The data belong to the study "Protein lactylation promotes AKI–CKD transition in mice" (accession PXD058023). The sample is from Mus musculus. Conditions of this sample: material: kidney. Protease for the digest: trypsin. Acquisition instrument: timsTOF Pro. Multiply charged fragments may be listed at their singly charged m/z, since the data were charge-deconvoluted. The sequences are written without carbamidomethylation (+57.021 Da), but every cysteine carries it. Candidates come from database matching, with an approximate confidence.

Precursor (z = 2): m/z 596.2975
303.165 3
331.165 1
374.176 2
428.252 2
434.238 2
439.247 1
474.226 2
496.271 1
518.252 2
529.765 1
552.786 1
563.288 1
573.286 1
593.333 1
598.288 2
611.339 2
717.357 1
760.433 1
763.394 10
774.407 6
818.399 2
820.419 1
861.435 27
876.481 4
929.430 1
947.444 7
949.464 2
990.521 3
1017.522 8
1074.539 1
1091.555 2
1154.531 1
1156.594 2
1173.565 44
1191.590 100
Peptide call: SSGVSYK[hydroxyisobutyryl]YSK, low, 55%; or SSGVSYKYSK[hydroxyisobutyryl], very low, 30%
Identified fragments (first sequence): [(1191.590, "p"), (861.435, "y6"), (1017.522, "y8"), (774.407, "y5"), (303.165, "a4"), (611.339, "y4"), (552.786, "y9(2+)"), (331.165, "b4"), (593.333, "y4-18")]